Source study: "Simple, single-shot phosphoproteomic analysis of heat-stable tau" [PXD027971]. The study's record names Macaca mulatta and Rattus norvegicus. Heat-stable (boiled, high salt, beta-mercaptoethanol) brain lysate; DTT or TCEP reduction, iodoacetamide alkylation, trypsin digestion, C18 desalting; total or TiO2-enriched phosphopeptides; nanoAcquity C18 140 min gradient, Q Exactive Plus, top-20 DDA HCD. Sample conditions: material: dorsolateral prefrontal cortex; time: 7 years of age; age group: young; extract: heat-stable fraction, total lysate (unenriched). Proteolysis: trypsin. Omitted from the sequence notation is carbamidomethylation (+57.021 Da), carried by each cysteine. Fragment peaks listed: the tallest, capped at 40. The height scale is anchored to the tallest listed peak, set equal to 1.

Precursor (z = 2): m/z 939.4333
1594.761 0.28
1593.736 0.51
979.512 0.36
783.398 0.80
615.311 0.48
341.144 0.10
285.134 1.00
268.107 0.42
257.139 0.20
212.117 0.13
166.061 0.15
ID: FHPDTDDAPVPAPAGDQK, 60%
Fragment ions:
257.139 a2
285.134 b2
341.144 int(PAGD)
615.311 y6
783.398 y8
979.512 y10
1593.736 y16